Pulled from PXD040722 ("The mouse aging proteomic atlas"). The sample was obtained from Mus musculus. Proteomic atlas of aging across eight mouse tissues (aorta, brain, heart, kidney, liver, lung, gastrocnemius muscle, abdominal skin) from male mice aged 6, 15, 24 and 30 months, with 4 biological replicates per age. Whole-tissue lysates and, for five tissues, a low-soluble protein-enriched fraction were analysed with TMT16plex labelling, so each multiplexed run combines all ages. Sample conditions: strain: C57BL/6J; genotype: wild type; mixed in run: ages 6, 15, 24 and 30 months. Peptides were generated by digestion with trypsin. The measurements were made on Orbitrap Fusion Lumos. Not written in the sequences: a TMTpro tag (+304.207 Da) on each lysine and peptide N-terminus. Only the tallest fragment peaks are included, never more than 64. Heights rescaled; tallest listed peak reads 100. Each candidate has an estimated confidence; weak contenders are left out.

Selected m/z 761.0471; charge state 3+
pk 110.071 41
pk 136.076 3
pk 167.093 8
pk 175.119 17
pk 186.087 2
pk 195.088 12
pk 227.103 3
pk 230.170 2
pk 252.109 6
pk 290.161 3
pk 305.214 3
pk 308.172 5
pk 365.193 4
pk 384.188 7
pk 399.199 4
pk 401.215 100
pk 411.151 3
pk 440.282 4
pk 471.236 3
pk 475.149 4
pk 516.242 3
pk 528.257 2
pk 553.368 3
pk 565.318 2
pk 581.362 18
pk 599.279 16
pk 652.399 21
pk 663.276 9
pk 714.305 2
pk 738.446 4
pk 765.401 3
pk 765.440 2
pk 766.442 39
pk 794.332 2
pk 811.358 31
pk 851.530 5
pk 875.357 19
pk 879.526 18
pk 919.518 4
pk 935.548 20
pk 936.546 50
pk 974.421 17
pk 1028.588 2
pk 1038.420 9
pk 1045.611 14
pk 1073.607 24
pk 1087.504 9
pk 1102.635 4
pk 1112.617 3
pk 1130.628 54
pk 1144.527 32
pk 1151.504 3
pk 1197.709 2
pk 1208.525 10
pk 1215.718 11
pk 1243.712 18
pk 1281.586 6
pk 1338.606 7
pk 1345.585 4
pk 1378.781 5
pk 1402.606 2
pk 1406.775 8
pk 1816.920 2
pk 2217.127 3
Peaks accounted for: 175.119 is y1, 401.215 is y3, 516.242 is y4, 663.276 is y5, 875.357 is y7, 1038.420 is y8, 1151.504 is y9, 1208.525 is y10, 1345.585 is y11, 1402.606 is y12, 581.362 is b2, 652.399 is b3, 766.442 is b4, 879.526 is b5, 936.546 is b6, 1073.607 is b7, 1130.628 is b8, 1243.712 is b9, 1406.775 is b10, 384.188 is y3-NH3, 599.279 is y5-CH4SO, 714.305 is y6-CH4SO, 811.358 is y7-CH4SO, 974.421 is y8-CH4SO, 1087.504 is y9-CH4SO, 1144.527 is y10-CH4SO, 1281.586 is y11-CH4SO, 1338.606 is y12-CH4SO, 919.518 is b6-NH3, 1112.617 is b8-H2O, 1816.920 is b14-CH4SO, 440.282 is a1, 553.368 is a2, 738.446 is a4, 851.530 is a5, 1045.611 is a7, 1102.635 is a8, 1215.718 is a9, 1378.781 is a10, 167.093 is internal-GH-CO, 186.087 is internal-AN, 195.088 is internal-GH, 227.103 is internal-PE, 252.109 is internal-GHG, 308.172 is internal-LGH, 365.193 is internal-LGHG, 471.236 is internal-HGLY, 475.149 is internal-PDM[Oxidation]D, 110.071 is imm. H, 136.076 is imm. Y, 305.214 is intact tag
Best match: YIANLGHGLYPDM[Oxidation]DPER 0.99
Error: +1.1 ppm; Source protein: Uroporphyrinogen decarboxylase (Urod, P70697); Position in protein: 333-349; Residues whose order the peaks leave open: Y1-I2, P11-D12, P15-E16